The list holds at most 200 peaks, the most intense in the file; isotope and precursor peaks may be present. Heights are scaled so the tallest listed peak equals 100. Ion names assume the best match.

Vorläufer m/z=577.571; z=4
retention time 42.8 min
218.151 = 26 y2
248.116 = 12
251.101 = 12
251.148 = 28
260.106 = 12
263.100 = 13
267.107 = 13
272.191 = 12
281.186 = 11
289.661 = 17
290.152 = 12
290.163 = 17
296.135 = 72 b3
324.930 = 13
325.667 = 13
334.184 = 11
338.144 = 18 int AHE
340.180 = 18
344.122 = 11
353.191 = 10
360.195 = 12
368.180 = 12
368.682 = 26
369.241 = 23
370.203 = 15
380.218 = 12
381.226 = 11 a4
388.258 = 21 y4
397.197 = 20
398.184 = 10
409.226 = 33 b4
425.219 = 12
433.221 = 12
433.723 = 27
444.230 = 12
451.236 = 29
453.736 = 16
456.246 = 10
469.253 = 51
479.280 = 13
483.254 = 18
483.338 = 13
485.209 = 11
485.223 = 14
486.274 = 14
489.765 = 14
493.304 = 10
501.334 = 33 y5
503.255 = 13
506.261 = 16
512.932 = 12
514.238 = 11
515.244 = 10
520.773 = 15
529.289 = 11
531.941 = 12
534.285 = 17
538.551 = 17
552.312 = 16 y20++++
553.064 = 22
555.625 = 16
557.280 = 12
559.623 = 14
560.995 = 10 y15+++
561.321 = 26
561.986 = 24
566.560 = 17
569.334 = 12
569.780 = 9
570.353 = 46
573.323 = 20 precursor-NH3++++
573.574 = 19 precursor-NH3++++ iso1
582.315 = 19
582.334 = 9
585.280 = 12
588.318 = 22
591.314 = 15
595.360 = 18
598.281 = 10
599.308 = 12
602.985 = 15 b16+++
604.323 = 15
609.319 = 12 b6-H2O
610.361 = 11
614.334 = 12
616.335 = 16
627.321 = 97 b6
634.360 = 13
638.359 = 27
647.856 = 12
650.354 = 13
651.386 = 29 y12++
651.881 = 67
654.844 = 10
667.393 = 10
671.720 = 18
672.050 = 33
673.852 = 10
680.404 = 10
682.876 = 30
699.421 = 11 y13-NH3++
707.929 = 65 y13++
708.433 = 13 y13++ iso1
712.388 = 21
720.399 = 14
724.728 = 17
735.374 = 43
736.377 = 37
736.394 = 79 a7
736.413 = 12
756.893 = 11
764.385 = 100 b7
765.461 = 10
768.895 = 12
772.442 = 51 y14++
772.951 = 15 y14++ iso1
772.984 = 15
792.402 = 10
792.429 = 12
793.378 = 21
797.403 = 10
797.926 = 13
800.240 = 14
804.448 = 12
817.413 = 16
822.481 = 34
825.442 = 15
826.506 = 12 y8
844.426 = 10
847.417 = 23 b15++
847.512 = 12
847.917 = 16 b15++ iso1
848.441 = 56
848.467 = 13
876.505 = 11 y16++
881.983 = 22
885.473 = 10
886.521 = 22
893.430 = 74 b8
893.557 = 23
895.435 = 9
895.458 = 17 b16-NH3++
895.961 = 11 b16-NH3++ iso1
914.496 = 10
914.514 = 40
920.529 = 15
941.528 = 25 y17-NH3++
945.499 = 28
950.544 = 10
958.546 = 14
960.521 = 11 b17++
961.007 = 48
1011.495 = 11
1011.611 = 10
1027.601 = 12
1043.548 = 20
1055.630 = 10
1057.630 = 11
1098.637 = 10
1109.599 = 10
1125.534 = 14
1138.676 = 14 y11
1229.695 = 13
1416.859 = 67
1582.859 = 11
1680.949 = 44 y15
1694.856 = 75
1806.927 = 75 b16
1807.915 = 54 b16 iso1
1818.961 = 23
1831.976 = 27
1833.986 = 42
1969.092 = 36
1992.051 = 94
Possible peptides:
1. TGHLFAHELYGVRPDIIAVAK	99%
Chemical formula: C107H167N29O28
Protein's organism: Caulobacter vibrioides

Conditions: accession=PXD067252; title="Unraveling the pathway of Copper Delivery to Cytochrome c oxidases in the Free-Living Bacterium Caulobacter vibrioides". In terms of species, the sample is from Caulobacter vibrioides NA1000. Sample conditions: strain: NA1000; material: whole cells. The peptides come from proteins digested with trypsin. Source instrument: timsTOF Pro.